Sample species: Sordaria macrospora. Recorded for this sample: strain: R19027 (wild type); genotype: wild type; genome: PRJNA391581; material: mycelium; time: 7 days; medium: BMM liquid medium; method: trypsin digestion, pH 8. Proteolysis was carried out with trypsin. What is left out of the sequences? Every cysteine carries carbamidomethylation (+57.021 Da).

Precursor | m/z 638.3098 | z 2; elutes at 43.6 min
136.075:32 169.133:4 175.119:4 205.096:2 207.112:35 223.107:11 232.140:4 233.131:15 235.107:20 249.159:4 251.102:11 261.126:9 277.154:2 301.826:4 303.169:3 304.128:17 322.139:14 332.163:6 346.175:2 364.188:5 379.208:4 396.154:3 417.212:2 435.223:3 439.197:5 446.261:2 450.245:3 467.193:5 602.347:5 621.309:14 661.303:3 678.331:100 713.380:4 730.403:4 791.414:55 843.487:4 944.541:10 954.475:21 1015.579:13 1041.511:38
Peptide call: AYSYLGGNAFGR, probability 99%
Modifications: none
Formula: C58H82N16O17
Calculated monoisotopic mass: 1274.6044 Da
Error: +0.5 ppm
Intensity explained: 81%
Cleavages seen: 9 of 11
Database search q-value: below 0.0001
Protein match: V-type proton ATPase subunit C (SMACR_08457, A0A8S8ZI23)
Location: 339-350
Taxon: Sordaria macrospora
Observed mass: 1274.605 Da
Order taken from the database: A1-Y2, G7-N8
Assigned peaks:
Imm-Y 136.075
y1 175.119
int(FG) 205.096
a2 207.112
int(YS-CO) 223.107
y2 232.140
b2 235.107
int(YL-CO) 249.159
int(YS) 251.102
int(YL) 277.154
b3-H2O 304.128
b3 322.139
int(SYL-H2O) 346.175
int(SYL) 364.188
y3 379.208
y4 450.245
b4-H2O 467.193
y6 621.309
y7-NH3 661.303
y7 678.331
y8 791.414
y9 954.475
y10 1041.511
Likely interfering peptide: M[+15.9949]LATLQGVEAVK, charge 2, m/z 638.35; its peaks: b2 261.126, b3 332.163, y4 446.261, y6 602.347, y8 843.487, y9 944.541, y10 1015.579